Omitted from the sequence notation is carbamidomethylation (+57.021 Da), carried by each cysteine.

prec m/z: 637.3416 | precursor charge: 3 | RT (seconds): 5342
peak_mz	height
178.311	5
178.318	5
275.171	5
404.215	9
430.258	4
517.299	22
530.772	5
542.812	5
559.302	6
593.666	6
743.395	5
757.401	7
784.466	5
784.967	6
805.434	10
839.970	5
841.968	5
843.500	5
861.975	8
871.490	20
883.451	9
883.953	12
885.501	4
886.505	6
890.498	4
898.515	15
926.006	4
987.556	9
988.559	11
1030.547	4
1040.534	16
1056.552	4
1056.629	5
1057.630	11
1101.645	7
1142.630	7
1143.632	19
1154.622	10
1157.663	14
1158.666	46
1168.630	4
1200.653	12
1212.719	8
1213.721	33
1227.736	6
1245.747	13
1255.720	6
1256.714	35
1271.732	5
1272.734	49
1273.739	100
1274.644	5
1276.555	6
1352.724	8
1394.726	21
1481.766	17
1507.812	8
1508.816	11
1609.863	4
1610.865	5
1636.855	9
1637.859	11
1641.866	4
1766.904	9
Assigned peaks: c2 275.17, c3 404.22, z3 430.26, c4 517.30, z4 559.30, c6 743.40, z6 757.40, c13++ 805.43, c14++ 861.98, c7 871.49, z14++ 883.45, z14++ M+1 883.95, b8 1040.53, y8 1056.55, c9 1154.62, z9 1168.63, c11 1352.72, z11 1394.73, c12 1481.77, z12 1507.81, z12+H 1508.82, c13 1609.86, c13 M+1 1610.87, z13 1636.86, z13+H 1637.86, z14+H 1766.90
Hits:
1. KEELEPKWPTPEKLW [0.99]
Modifications: none; Formula: C91H136N20O25; Theoretical neutral mass: 1908.9985 Da; Backbone bonds with an ion: 12 of 14; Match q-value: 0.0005; Order not fixed by the main ion series: E5-P6, T10-P11

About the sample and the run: Taxon: Homo sapiens. Experimental condition: method: Orbitrap Fusion Lumos, chymotrypsin digest, EThcD. Cleavage enzyme: chymotrypsin. Fragmentation mode: EThcD.